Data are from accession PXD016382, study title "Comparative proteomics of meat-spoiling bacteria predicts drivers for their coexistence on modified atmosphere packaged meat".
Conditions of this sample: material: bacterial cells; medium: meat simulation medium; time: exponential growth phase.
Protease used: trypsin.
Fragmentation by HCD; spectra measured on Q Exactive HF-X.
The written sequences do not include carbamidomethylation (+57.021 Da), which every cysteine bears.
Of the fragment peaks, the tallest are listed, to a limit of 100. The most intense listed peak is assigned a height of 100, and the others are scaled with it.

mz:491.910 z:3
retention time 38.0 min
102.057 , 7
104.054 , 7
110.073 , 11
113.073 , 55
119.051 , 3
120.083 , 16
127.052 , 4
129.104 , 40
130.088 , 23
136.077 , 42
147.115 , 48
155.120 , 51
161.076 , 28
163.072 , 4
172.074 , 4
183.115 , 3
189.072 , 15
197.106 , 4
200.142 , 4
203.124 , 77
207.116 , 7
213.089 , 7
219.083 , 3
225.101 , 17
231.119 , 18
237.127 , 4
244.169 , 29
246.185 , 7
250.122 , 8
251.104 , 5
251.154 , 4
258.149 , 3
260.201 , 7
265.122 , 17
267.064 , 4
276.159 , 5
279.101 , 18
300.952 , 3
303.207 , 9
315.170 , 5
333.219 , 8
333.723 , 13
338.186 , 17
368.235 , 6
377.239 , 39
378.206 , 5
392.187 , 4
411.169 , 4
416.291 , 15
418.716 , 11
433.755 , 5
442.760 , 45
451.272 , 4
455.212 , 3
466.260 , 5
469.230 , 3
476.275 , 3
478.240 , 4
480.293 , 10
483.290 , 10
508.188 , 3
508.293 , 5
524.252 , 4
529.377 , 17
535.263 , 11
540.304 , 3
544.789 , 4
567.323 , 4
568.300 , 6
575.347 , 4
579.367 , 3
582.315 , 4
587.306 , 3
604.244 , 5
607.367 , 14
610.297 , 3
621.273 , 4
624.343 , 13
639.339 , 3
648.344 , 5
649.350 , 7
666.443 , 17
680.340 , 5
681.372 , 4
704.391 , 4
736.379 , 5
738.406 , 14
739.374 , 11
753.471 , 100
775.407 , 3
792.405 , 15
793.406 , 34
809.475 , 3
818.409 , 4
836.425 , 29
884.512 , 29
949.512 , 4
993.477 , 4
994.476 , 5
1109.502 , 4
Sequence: NGESHLPDGSFSVK (99%)
Modified residues: none
Monoisotopic mass: 1472.6896 Da
Share of listed intensity explained: 21%
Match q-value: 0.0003
Organism: Carnobacterium maltaromaticum
Precursor neutral mass: 1472.708 Da
Peak assignments:
mz,ion
102.057,imm E
110.073,imm H
120.083,imm F
129.104,y1-H2O
130.088,y1-NH3
147.115,y1
172.074,b2
246.185,y2
333.219,y3
418.716,y8 2+
480.293,y4
508.188,b5-NH3
567.323,y5
587.306,y11 2+
621.273,b6-NH3
624.343,y6
680.340,y13 2+
739.374,y7
818.409,y8-H2O
836.425,y8
949.512,y9
Further peaks fit a co-eluting peptide: VMSHLLGVK (2+, m/z 492.30): b2 231.119, y3 303.207, y4 416.291, b4 455.212, y5 529.377, b5 568.300, y6 666.443, b7 738.406, y7 753.471, y8 884.512